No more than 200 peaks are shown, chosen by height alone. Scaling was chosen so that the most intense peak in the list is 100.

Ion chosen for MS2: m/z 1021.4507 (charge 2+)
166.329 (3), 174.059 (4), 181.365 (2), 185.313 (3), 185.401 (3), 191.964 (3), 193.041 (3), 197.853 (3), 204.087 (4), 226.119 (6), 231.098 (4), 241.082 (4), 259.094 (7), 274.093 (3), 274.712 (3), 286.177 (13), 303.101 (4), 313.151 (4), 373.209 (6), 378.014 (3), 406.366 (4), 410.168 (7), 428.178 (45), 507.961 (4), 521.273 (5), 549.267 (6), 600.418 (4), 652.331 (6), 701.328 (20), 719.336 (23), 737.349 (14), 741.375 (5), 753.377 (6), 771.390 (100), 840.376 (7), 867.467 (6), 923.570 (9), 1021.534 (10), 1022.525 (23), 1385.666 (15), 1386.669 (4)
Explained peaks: nothing assigned
Matches: unidentified
Measured neutral mass: 2040.887 Da

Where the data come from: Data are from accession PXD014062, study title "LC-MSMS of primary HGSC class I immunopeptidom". The material is from Homo sapiens. The sample: material: ovarian tumor tissue; clinical group: high-grade serous ovarian carcinoma; extract: MHC class I immunoprecipitated peptides (W6/32). These peptides were analyzed without prior protease digestion. Run on Q Exactive HF.